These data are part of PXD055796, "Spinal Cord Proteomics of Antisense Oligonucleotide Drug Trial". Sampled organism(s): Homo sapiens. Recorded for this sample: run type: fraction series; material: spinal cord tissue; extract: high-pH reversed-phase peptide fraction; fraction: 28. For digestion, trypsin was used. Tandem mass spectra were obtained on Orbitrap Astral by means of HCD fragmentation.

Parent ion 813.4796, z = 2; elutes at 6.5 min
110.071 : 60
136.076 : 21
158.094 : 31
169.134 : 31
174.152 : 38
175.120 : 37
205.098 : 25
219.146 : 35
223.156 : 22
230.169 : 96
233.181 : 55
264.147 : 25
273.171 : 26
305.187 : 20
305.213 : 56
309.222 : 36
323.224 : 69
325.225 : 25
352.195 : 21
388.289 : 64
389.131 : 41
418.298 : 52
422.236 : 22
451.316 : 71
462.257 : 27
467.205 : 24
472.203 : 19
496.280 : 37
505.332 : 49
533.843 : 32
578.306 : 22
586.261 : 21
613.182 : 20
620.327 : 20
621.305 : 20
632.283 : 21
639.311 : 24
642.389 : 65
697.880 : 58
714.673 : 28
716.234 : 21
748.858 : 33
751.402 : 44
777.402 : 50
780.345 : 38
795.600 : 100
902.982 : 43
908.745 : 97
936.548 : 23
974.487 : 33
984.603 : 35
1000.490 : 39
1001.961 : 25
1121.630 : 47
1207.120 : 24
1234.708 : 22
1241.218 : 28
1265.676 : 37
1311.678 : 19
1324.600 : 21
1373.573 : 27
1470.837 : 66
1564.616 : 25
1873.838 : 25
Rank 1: [TMTpro]-SLHTLFGDK[TMTpro] (prob. 90%)
Chemical formula: C62[13C]14H122N14[15N]4O20 | Monoisotopic mass: 1624.9434 Da | Bonds covered: 4 of 8 | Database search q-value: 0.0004 | From protein: Albumin (ALB, P02768) | Position in protein: 89-97 | Species: Homo sapiens | Neutral mass: 1624.945 Da | Order taken from the database: T4-D8
Peaks accounted for: 110.07 (immonium H); 305.21 (whole tag); 451.32 (y1); 505.33 (b2); 642.39 (b3); 1121.63 (y7); 1234.71 (y8)